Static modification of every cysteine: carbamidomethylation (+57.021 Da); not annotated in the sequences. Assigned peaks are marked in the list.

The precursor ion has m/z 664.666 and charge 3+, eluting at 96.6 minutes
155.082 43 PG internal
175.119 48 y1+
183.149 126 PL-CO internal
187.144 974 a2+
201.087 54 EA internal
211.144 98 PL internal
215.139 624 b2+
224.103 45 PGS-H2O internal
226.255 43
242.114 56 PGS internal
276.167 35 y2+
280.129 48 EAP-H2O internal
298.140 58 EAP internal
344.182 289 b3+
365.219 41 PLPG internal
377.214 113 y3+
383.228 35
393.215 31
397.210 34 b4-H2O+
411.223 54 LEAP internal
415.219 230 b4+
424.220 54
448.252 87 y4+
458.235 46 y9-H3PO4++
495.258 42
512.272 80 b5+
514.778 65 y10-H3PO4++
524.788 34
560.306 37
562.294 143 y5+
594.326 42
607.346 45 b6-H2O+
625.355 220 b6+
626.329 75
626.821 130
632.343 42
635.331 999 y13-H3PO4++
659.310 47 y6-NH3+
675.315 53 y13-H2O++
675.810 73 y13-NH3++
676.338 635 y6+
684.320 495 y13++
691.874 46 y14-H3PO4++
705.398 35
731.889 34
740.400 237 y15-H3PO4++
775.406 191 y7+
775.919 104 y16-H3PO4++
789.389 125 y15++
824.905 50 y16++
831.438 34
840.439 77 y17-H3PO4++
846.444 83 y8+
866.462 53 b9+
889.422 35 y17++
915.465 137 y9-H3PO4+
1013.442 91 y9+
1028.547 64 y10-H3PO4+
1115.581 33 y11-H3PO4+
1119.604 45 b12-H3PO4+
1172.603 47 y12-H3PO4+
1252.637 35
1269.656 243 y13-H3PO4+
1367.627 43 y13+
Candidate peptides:
* TLEAPLPGSLS(+79.97)AVNNATTR	99%
Molecular formula: C81H139N24O32P | Matched intensity: 92% | Bond coverage: 15 of 18 | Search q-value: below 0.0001

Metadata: The sample under study is from Arabidopsis thaliana. The sample: strain: Col-0; genotype: wild type; material: shoot; treatment: abscisic acid (ABA); dose: 50 µM; time: 90 min; extract: phosphopeptide enrichment (HAMMOC). Digestion protease: trypsin. Fragmentation by HCD; spectra measured on Q Exactive.